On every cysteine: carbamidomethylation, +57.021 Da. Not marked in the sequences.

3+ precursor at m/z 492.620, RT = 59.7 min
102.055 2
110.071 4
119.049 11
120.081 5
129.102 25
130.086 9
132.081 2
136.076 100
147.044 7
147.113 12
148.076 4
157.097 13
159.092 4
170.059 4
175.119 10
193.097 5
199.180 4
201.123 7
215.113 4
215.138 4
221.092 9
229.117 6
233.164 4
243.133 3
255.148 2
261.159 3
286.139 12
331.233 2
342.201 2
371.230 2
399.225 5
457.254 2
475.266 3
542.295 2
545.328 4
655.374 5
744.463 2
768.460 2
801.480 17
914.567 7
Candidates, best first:
1. YGVELIGAKVDAIK, 99%
Molecular formula: C68H114N16O20
Calculated monoisotopic mass: 1474.8395 Da
Intensity explained: 75%
Neutral mass: 1474.838 Da
Residues the ladder does not order: Y1-G2, V3-L5, A8-K9, V10-D11, A12-I13
Peak assignments:
147.113 → y1 +K
331.233 → y3 +AI
545.328 → y5 +VD
744.463 → y7 +AK
801.480 → y8 +G
914.567 → y9 +I
221.092 → b2 +YG
129.102 → y1-H2O
130.086 → y1-NH3
193.097 → a2
157.097 → int GV
201.123 → int VE-CO
215.138 → int EL-CO
229.117 → int VE
243.133 → int EL
286.139 → int GVE
342.201 → int VEL
399.225 → int GVEL
102.055 → imm. E
136.076 → imm. Y

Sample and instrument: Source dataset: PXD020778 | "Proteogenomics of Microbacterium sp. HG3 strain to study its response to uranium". Material from Microbacterium sp. was analysed. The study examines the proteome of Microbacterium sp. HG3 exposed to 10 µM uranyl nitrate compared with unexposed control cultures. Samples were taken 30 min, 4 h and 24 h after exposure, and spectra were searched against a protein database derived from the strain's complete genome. Recorded for this sample: strain: HG3. Peptides were produced with trypsin as the protease. Acquired on Q Exactive HF.